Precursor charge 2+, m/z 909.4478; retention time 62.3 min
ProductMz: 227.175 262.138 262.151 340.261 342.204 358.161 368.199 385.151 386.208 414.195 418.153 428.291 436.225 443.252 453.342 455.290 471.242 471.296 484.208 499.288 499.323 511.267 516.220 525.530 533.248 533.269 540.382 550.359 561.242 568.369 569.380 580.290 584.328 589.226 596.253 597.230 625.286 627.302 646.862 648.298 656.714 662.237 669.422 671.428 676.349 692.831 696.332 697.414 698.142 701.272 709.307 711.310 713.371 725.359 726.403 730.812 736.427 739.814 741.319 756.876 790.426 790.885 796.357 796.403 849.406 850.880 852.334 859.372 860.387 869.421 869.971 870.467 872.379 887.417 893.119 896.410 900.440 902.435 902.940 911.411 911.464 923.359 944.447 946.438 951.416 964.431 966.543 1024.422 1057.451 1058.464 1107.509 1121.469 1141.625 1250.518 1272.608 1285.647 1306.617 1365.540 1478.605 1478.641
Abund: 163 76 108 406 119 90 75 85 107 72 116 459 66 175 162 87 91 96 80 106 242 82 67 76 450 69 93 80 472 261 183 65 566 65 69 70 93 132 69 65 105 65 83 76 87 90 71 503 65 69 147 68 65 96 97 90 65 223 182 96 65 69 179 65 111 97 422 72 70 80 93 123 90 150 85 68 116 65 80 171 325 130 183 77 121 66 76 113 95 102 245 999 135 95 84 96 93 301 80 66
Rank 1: ILLLDEPTAGM(+15.99)DPC(+71.04)SR (99%)
Formula: C76H128N20O27S2
Intensity explained: 43%
Cleavages seen: 10 of 15
Neutral mass: 1816.881 Da
Stretches of unproven order: G10-D12, P13-C14, S15-R16
Fragment matches: 1121.469 is y10+ | 697.414 is b6+ | 561.242 is y10++ | 533.248 is y4+ | 852.334 is y7+ | 340.261 is b3+ | 1365.540 is y12+ | 568.369 is b5+ | 739.814 is y13++ | 796.357 is y14++ | 227.175 is b2+ | 453.342 is b4+ | 923.359 is y8+ | 342.204 is int. LLD | 900.440 is precursor-H2O++ | 1024.422 is y9+ | 262.151 is y2+ | 1285.647 is b12+ | 1250.518 is y11+ | 471.242 is int. LLDE | 358.161 is int. LDE | 730.812 is y13-H2O++ | 669.422 is a6+ | 550.359 is b5-H2O+ | 966.543 is b9+ | 859.372 is y8-CH4SO+ | 516.220 is y4-NH3+ | 1478.641 is y13+ | 589.226 is int. PTAGM(+15.99)D

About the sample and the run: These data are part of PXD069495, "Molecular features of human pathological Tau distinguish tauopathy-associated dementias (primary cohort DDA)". In terms of species, the sample is from Homo sapiens. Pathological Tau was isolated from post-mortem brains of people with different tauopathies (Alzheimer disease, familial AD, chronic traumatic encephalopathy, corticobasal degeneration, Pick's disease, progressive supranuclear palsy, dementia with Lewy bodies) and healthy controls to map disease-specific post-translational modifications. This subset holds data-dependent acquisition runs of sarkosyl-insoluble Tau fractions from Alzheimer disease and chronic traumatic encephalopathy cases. Conditions of this sample: material: cerebral cortex; clinical group: chronic traumatic encephalopathy; extract: sarkosyl-insoluble fraction. The peptides come from proteins digested with trypsin. Data acquired on timsTOF Pro.